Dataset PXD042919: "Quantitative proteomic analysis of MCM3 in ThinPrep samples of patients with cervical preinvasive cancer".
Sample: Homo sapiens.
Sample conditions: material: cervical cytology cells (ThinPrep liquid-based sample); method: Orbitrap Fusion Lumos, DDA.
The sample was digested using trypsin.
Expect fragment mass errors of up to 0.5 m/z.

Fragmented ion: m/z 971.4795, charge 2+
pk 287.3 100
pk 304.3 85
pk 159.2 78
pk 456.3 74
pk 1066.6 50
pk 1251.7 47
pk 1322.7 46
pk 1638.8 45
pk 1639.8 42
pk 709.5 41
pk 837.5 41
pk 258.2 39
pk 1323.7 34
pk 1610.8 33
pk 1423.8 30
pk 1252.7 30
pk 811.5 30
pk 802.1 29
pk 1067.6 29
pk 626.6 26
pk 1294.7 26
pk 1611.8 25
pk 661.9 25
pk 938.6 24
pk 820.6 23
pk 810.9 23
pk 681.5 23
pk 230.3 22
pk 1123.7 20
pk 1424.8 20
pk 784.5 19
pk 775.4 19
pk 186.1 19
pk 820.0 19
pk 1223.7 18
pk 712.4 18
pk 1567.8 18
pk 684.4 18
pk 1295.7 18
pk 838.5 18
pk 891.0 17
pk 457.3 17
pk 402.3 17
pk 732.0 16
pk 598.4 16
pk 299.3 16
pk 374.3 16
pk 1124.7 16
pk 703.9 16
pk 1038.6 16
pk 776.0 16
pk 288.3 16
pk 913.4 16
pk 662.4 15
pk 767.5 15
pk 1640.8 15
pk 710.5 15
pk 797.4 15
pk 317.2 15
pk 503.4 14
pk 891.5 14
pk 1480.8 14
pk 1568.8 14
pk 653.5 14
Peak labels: 304.3 y_2+, 186.1 b_2+, 456.3 b_4+, 709.5 b_7+, 837.5 b_8+, 938.6 b_9+, 1066.6 b_10+, 1123.7 b_11+, 1251.7 b_12+, 626.6 b_12++, 1322.7 b_13+, 661.9 b_13++, 1423.8 b_14+, 712.4 b_14++, 1480.8 b_15+, 1567.8 b_16+, 784.5 b_16++, 1638.8 b_17+, 820.0 b_17++, 681.5 a_7+, 1038.6 a_10+, 1223.7 a_12+, 1294.7 a_13+, 159.2 Imm-W, 457.3 b_4+ isotope, 710.5 b_7+ isotope, 838.5 b_8+ isotope, 1067.6 b_10+ isotope, 1124.7 b_11+ isotope, 1252.7 b_12+ isotope, 1323.7 b_13+ isotope, 1424.8 b_14+ isotope, 1568.8 b_16+ isotope, 1639.8 b_17+ isotope
Proposed peptide: GQNRPGVQTQGQATGSAWV
Assignment confidence: firm
Calculated monoisotopic mass: 1940.9453 Da; Precursor mass error: -0.4 ppm; Intensity explained: 62%; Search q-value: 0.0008; From protein: Cornulin (CRNN, Q9UBG3); Residues: 146-164; Taxon: Homo sapiens; Peptide ends: one end was not made by the enzyme; Residues whose order the peaks leave open: G1-Q2, N3-R4, P5-V7, W18-V19